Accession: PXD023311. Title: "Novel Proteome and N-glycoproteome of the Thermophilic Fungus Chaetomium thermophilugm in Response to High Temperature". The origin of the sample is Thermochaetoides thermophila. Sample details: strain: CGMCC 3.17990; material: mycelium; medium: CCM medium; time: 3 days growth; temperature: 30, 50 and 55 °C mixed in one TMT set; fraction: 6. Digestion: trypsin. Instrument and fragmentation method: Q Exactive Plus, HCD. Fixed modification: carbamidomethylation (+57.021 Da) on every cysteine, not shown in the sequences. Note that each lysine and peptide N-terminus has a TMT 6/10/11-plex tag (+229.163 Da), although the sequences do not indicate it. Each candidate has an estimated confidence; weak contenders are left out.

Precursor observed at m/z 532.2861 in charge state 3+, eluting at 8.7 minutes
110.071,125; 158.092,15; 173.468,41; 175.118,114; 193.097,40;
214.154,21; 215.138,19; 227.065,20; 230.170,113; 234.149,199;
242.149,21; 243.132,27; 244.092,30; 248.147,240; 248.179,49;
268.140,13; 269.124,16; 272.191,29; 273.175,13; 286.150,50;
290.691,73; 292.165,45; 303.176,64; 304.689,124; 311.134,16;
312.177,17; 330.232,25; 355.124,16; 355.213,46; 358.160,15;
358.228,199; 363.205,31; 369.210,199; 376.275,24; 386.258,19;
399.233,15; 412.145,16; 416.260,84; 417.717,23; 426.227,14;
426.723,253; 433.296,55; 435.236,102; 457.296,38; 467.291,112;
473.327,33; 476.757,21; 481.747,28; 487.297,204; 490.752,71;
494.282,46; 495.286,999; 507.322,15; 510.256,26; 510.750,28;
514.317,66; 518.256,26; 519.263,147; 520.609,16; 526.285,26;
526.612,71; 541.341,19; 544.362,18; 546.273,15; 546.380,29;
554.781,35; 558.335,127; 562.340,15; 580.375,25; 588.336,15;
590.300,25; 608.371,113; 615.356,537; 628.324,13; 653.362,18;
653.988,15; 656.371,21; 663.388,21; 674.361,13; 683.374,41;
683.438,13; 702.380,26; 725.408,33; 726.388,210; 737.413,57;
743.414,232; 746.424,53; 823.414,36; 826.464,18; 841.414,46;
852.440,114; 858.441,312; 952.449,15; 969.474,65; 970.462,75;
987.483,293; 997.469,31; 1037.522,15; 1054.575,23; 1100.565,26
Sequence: QHIEDQGAAIQR
ID confidence: very strong, 99%
Formula: C64[13C]4H112N21[15N]O22
Monoisotopic mass: 1593.8426 Da
Precursor error: -3.8 ppm
Explained intensity: 78%
Bond coverage: 11 of 11
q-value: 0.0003
Protein: Actin interacting protein 3 C-terminal domain-containing protein (CTHT_0015710, G0S222)
Residues: 628-639
Species: Chaetomium thermophilum
Order not fixed by the main ion series: none
Peak labels: 110.071 (imm. H), 158.092 (y1-NH3), 175.118 (y1), 214.154 (IQ-CO internal), 215.138 (IE-CO internal), 230.170 (tag ion), 242.149 (IQ internal), 243.132 (IE internal), 244.092 (DQ internal), 248.147 (b2²⁺), 286.150 (y2-NH3), 303.176 (y2), 304.689 (b3²⁺), 330.232 (a1), 358.160 (IED internal), 358.228 (b1), 369.210 (b4²⁺), 399.233 (y3-NH3), 416.260 (y3), 417.717 (b5-H2O²⁺), 426.723 (b5²⁺), 467.291 (a2), 481.747 (b6-H2O²⁺), 487.297 (y4), 490.752 (b6²⁺), 495.286 (b2), 510.256 (b7-H2O²⁺), 510.750 (b7-NH3²⁺), 519.263 (b7²⁺), 526.285 (p-H2O³⁺), 526.612 (p-NH3³⁺), 546.273 (b8-NH3²⁺), 554.781 (b8²⁺), 558.335 (y5), 580.375 (a3), 590.300 (b9²⁺), 608.371 (b3), 615.356 (y6), 726.388 (y7-NH3), 737.413 (b4), 743.414 (y7), 841.414 (y8-NH3), 852.440 (b5), 858.441 (y8), 969.474 (y9-H2O), 970.462 (y9-NH3), 987.483 (y9), 1037.522 (b7), 1100.565 (y10)